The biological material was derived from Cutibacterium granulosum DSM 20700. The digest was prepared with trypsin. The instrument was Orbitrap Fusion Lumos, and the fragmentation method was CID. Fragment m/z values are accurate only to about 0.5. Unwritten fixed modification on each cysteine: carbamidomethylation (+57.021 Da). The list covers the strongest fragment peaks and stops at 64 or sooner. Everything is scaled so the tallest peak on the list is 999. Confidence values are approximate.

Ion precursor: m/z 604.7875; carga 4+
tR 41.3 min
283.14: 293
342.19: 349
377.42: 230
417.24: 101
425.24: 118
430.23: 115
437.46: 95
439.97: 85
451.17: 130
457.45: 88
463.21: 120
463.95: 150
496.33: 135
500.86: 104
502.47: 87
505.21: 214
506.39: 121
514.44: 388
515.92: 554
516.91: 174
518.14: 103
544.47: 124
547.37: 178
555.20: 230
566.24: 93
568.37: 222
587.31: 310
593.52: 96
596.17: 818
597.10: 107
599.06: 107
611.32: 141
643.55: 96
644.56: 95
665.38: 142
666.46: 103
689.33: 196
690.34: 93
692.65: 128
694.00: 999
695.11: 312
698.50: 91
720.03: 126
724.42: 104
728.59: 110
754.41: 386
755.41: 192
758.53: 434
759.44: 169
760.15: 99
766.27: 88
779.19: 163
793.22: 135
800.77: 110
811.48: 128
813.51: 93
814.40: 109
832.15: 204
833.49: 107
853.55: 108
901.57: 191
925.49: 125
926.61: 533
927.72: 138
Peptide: KNVPEWFEGGQMPLHM(ox)QM(ox)PK - more likely than not, 70% or KNVPEWFEGGQM(ox)PLHMQM(ox)PK - less likely, 10% or KNVPEWFEGGQM(ox)PLHM(ox)QMPK - less likely, 10%
The peaks do not settle the modification site.
Species: Cutibacterium granulosum; Measured neutral mass: 2415.121 Da
Annotation (first sequence):
342.19: b3
515.92: b8²⁺
544.47: b9²⁺
568.37: b5
665.38: y11²⁺
694.00: y12²⁺
754.41: b6
755.41: b6 13C
758.53: y13²⁺
832.15: y14²⁺
901.57: b7